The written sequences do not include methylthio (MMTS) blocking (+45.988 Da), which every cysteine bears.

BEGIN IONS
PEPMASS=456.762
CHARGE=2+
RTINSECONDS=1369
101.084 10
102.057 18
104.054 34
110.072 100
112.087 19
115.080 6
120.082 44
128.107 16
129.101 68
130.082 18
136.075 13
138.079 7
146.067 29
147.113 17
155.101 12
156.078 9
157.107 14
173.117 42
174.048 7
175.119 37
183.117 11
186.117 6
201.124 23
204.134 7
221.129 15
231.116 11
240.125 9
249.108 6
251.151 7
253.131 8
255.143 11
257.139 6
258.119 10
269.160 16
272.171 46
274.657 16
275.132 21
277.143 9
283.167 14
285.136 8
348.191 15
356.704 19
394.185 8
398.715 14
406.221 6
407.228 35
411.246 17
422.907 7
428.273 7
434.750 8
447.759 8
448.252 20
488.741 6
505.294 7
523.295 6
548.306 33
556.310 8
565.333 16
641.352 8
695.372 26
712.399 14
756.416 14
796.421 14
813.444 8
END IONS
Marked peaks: 175.119 = y1 +R, 272.171 = y2 +P, 428.273 = y3 +R, 565.333 = y4 +H, 283.167 = y4++, 712.399 = y5 +F, 356.704 = y5++, 813.444 = y6 +T, 407.228 = y6++, 201.124 = b2 +VT, 348.191 = b3 +F, 641.352 = b5 +HR, 157.107 = y1-H2O, 255.143 = y2-NH3, 411.246 = y3-NH3, 548.306 = y4-NH3, 274.657 = y4-NH3++, 695.372 = y5-NH3, 796.421 = y6-NH3, 398.715 = y6-NH3++, 447.759 = p-H2O++, 448.252 = p-NH3++, 257.139 = int. FH-CO, 285.136 = int. FH, 110.072 = imm. H, 112.087 = imm. R-NH3, 120.082 = imm. F
Top hit: VTFHRPR
Assignment confidence: 99%
Mods: none | Molecular formula: C41H65N15O9 | Theoretical neutral mass: 911.5090 Da | Matched intensity: 54% | Backbone bonds with an ion: 6 of 6

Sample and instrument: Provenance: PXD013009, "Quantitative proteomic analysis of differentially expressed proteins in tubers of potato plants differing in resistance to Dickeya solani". Sampled organism(s): Solanum tuberosum. The study compares tuber proteomes of potato cultivars and diploid Solanum hybrid clones that are highly resistant or susceptible to the soft-rot bacterium Dickeya solani. Tubers were wounded and inoculated with bacteria, mock-inoculated with water, or left intact, and sampled 8 hours later for label-free proteomics. Experimental condition: material: tuber tissue. Protein cleavage by trypsin. Instrument = Q Exactive.